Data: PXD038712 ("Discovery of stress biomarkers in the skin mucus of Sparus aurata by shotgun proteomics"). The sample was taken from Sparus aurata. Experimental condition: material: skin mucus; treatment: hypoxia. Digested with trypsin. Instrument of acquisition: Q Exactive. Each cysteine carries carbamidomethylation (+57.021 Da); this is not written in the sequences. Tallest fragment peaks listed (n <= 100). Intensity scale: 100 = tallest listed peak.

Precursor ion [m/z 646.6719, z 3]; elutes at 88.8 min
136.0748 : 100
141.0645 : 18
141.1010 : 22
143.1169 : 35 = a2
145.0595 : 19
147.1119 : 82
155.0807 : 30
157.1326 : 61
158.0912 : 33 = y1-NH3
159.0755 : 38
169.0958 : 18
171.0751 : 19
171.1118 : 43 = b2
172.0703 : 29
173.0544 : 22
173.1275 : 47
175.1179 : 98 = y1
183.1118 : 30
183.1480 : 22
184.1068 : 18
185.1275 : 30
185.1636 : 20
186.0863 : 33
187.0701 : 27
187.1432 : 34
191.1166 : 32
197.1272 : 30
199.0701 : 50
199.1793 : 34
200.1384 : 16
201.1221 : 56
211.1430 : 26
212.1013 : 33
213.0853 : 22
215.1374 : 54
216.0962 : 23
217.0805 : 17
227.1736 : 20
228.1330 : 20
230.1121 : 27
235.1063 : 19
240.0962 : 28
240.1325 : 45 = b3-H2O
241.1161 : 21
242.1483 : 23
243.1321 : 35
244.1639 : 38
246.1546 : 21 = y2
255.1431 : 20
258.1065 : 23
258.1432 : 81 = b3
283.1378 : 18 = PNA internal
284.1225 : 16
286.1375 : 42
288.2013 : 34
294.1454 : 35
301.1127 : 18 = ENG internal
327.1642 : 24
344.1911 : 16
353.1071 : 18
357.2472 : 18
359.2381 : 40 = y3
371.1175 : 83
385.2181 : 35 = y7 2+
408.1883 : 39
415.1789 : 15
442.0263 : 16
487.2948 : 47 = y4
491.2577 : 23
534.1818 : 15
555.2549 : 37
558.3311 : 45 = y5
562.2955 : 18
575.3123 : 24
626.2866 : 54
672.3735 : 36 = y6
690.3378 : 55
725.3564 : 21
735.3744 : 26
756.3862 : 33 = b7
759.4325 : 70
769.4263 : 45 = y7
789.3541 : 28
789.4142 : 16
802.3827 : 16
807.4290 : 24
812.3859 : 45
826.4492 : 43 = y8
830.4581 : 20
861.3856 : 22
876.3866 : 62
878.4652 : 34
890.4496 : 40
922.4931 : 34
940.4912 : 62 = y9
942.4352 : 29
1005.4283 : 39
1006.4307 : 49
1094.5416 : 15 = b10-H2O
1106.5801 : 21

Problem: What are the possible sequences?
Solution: IGSLQEQLENGPNAQLAR
Confidence: confident

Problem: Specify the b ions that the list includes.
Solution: b2, b3 and b7.